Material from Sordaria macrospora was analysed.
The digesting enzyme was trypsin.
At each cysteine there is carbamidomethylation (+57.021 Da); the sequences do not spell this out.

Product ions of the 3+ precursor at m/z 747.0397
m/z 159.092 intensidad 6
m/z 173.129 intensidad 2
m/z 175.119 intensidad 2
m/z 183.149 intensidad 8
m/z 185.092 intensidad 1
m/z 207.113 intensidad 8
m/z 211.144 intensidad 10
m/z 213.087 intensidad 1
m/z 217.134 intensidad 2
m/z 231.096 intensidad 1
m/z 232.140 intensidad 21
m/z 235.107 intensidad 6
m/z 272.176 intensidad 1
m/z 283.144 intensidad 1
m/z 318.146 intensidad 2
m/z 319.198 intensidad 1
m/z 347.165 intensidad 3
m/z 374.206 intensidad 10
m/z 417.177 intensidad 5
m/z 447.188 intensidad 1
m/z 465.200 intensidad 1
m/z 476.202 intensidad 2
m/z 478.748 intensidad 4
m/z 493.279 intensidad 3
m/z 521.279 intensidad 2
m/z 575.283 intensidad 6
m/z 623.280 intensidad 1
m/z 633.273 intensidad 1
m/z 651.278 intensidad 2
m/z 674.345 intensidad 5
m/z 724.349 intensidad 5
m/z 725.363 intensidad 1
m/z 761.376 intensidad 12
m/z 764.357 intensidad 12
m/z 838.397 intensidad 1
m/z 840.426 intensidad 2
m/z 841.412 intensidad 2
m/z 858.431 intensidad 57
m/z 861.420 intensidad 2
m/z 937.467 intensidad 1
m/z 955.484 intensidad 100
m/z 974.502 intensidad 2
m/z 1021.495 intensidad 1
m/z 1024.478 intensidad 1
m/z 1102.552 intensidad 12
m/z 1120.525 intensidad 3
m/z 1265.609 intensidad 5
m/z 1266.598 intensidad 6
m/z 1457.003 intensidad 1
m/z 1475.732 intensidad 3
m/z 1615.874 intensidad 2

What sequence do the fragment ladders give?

A precursor at m/z 747.0397 with charge 3+ means a neutral mass of 2238.097 Da.

Take water plus a proton (19.018) as the start and read the y series from the C-terminus:
y1 175.119: +156.101 = R
y2 232.140: +57.021 = G
y3 347.165: +115.025 = D
y4 476.202: +129.037 = E
y5 575.283: +99.081 = V
y6 674.345: +99.062 = V
y7 761.376: +87.031 = S
y8 858.431: +97.055 = P
y9 955.484: +97.053 = P
y10 1102.552: +147.068 = F
y11 1265.609: +163.057 = Y
y13 1475.732: +210.123 = a gap consistent with L/I + P
Taking the last y ion from MH+ leaves 763.37 = an open gap

b series, N-terminal residue first, counted from a proton (1.007):
b2 235.107: +234.100 = a gap consistent with A + Y, or F + S, or H + P
b4 465.200: +230.093 = a gap consistent with E + T, or M + V
b5 651.278: +186.078 = W
b6 764.357: +113.079 = L/I
b7 861.420: +97.063 = P
b8 974.502: +113.082 = L/I

These steps get as far as <234.100><230.093>WLPLYFPPSVVEDGR, leaving the gaps open. L = Leu or Ile.

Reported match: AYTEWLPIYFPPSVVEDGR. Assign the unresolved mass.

Gap 234.100 -> AY (234.100)
Gap 230.093 -> TE (230.090)
Calculated mass 2238.100 Da; observed 2238.097 Da.

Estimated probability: 99%
Ion assignments:
| m/z | ion |
|---|---|
| 175.119 | y1+ |
| 232.140 | y2+ |
| 347.165 | y3+ |
| 476.202 | y4+ |
| 575.283 | y5+ |
| 674.345 | y6+ |
| 761.376 | y7+ |
| 858.431 | y8+ |
| 955.484 | y9+ |
| 1102.552 | y10+ |
| 1265.609 | y11+ |
| 1475.732 | y13+ |
| 235.107 | b2+ |
| 465.200 | b4+ |
| 651.278 | b5+ |
| 764.357 | b6+ |
| 861.420 | b7+ |
| 974.502 | b8+ |
| 840.426 | y8-H2O+ |
| 841.412 | y8-NH3+ |
| 937.467 | y9-H2O+ |
| 318.146 | b3-H2O+ |
| 447.188 | b4-H2O+ |
| 633.273 | b5-H2O+ |
| 1266.598 | b10-H2O+ |
| 207.113 | a2+ |
| 623.280 | a5+ |
| 183.149 | internal LP-CO |
| 185.092 | internal PS |
| 211.144 | internal LP |
| 213.087 | internal TE-H2O |
| 231.096 | internal TE |
| 374.206 | internal PIY |
| 417.177 | internal TEW |
| 521.279 | internal PIYF |
| 159.092 | immonium W |